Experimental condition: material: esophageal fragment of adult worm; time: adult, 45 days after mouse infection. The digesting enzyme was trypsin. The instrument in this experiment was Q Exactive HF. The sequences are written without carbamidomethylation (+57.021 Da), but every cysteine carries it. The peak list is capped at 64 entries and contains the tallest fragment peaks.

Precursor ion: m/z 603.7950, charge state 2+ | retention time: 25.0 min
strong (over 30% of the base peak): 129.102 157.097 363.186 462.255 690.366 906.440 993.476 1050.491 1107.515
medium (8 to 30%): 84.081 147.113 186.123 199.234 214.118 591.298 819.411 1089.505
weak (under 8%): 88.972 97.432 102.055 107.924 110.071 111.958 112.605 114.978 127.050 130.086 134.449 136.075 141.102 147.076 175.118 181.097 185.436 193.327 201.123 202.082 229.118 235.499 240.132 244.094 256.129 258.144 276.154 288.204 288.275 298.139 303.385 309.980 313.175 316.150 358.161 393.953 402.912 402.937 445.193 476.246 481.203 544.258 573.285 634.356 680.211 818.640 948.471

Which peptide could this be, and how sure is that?
1) VGGSSEVEVSEK - 99%

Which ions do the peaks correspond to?
147.113  y_1
276.154  y_2
363.186  y_3
462.255  y_4
591.298  y_5
690.366  y_6
819.411  y_7
906.440  y_8
993.476  y_9
1050.491  y_10
1107.515  y_11
157.097  b_2
214.118  b_3
130.086  y_1-NH3
258.144  y_2-H2O
573.285  y_5-H2O
1089.505  y_11-H2O
129.102  a_2
186.123  a_3
201.123  internal EV-CO
202.082  internal GGS
229.118  internal EV
298.139  internal SEV-H2O
316.150  internal SEV
358.161  internal EVE
445.193  internal SEVE
84.081  immonium K-NH3
102.055  immonium E

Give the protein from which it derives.
Heat shock protein HSP60, putative (A0A3Q0KC41), residues 404 to 415.